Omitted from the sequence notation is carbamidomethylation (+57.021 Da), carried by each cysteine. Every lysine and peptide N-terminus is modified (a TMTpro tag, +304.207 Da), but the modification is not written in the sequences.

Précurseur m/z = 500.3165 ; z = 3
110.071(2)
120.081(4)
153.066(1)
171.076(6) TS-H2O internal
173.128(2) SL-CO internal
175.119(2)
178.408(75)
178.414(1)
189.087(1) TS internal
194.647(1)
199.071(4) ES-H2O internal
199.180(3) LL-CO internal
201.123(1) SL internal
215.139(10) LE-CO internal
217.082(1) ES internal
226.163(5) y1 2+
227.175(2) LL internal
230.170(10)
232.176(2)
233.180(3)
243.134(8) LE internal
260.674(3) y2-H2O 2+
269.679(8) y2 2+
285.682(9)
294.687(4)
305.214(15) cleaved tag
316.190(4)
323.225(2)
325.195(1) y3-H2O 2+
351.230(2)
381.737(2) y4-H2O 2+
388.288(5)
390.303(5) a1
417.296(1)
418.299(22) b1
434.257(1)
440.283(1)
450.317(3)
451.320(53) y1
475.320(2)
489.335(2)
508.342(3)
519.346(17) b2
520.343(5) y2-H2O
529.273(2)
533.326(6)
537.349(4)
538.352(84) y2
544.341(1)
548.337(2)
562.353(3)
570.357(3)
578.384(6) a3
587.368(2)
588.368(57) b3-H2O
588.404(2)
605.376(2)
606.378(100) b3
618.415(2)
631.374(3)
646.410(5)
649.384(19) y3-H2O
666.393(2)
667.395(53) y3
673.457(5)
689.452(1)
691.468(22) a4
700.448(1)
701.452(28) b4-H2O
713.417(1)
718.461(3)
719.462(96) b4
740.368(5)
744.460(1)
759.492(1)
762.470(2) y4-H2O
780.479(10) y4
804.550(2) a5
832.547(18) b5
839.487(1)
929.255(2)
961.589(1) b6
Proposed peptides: {"LTSLLESK": "99%"}
Mods: only the fixed ones | Theoretical neutral mass: 1497.9263 Da | Mass error: +0.9 ppm | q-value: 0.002 | From protein: Tetratricopeptide repeat protein 5 (TTC5, Q8N0Z6) | Protein's organism: Homo sapiens | Neutral mass: 1497.928 Da | Order not fixed by the main ion series: none

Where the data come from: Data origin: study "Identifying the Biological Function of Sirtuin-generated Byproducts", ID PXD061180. Material from Homo sapiens was analysed. Protease for the digest: trypsin. Peptides were fragmented with HCD and the spectra were recorded on Orbitrap Fusion Lumos.